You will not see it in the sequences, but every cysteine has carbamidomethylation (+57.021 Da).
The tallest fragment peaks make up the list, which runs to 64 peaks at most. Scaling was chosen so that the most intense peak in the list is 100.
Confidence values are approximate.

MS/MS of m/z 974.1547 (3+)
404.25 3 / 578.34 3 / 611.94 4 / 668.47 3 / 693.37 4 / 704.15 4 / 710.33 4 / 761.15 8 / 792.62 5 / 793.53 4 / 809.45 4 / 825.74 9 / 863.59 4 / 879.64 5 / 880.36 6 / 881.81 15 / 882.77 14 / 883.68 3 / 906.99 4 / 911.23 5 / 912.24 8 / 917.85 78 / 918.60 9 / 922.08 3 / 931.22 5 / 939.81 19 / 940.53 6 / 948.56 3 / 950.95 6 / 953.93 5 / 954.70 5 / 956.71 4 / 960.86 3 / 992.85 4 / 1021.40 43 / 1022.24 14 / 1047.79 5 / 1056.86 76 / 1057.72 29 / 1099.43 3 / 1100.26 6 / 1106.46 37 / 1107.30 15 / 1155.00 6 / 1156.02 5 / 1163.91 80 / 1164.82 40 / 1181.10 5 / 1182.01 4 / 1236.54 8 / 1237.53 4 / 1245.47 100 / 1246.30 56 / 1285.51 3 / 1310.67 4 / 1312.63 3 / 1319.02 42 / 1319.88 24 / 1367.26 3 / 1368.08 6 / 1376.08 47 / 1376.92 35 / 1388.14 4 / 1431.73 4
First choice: AVNFYDVAYDLENALRGSEEFTRLK (confident)
Mods: none
Mass error: +0.7 ppm
Fragment assignments:
404.25 3 (?) / 578.34 3 (b5-17) / 611.94 4 (y10^2) / 668.47 3 (y11^2) / 693.37 4 (b6-17) / 704.15 4 (y12^2) / 710.33 4 (b6) / 761.15 8 (y13^2) / 792.62 5 (?) / 793.53 4 (?) / 809.45 4 (b7) / 825.74 9 (y14^2) / 863.59 4 (?) / 879.64 5 (?) / 880.36 6 (b8) / 881.81 15 (y15^2 or b23-18^3) / 882.77 14 (?) / 883.68 3 (?) / 906.99 4 (?) / 911.23 5 (?) / 912.24 8 (?) / 917.85 78 (y23^3) / 918.60 9 (?) / 922.08 3 (?) / 931.22 5 (?) / 939.81 19 (y16^2) / 940.53 6 (?) / 948.56 3 (?) / 950.95 6 (?) / 953.93 5 (?) / 954.70 5 (?) / 956.71 4 (b17^2) / 960.86 3 (?) / 992.85 4 (?) / 1021.40 43 (y17^2) / 1022.24 14 (?) / 1047.79 5 (?) / 1056.86 76 (y18^2) / 1057.72 29 (?) / 1099.43 3 (?) / 1100.26 6 (?) / 1106.46 37 (y19^2) / 1107.30 15 (?) / 1155.00 6 (?) / 1156.02 5 (?) / 1163.91 80 (y20^2) / 1164.82 40 (?) / 1181.10 5 (?) / 1182.01 4 (?) / 1236.54 8 (y21-18^2 or y21-17^2) / 1237.53 4 (?) / 1245.47 100 (y21^2) / 1246.30 56 (?) / 1285.51 3 (?) / 1310.67 4 (?) / 1312.63 3 (?) / 1319.02 42 (y22^2) / 1319.88 24 (?) / 1367.26 3 (?) / 1368.08 6 (?) / 1376.08 47 (y23^2) / 1376.92 35 (?) / 1388.14 4 (?) / 1431.73 4 (?)

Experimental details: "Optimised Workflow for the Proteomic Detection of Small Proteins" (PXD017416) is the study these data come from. In terms of species, the sample is from Bacillus subtilis subsp. subtilis str. 168. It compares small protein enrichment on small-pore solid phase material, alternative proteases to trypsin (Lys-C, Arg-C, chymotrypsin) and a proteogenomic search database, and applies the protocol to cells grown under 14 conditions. Sample details: strain: 168 trp+; material: cells (intracellular proteins); extract: Lys-C digest; method: LTQ Orbitrap Elite, CID. Protease for the digest: trypsin. Frag. method: CID. Fragment tolerance: 0.5 m/z.